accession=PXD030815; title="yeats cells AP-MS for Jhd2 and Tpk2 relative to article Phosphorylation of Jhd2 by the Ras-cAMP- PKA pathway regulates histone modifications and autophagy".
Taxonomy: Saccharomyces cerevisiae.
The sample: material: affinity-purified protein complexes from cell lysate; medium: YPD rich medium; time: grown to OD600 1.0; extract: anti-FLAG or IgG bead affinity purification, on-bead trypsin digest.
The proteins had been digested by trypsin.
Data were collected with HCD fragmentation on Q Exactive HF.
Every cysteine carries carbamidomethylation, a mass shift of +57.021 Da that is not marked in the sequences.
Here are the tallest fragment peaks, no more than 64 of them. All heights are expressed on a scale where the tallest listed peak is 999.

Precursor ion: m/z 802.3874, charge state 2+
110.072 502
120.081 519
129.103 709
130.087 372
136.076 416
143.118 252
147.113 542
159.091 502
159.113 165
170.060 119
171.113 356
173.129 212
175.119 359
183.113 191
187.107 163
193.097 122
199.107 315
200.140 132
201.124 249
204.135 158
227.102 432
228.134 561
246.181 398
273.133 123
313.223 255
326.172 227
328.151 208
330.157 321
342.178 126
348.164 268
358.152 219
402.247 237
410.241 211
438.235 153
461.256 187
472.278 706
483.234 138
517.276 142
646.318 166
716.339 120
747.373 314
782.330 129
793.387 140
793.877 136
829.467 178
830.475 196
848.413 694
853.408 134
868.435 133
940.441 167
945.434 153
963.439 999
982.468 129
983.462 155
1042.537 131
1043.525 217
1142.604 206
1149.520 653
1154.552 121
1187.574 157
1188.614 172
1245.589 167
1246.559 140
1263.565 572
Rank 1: IGGLNWDTTEDNLR (confident, 99%)
Modifications: none | Chemical formula: C68H106N20O25 | Theoretical neutral mass: 1602.7638 Da | Error: -2.2 ppm | Bonds covered: 11 of 13 | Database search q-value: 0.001 | Species: Saccharomyces cerevisiae | Termini: one end was not made by the enzyme | Stretches of unproven order: I1-G2, N12-L13
Peak annotations: 175.119: y1+, 402.247: y3+, 517.276: y4+, 646.318: y5+, 747.373: y6+, 848.413: y7+, 963.439: y8+, 1149.520: y9+, 1263.565: y10+, 171.113: b2+, 228.134: b3+, 945.434: y8-H2O+, 438.235: b5-NH3+, 143.118: a2+, 200.140: a3+, 793.387: precursor-H2O++, 793.877: precursor-NH3++, 342.178: internal GGLN, 159.091: immonium W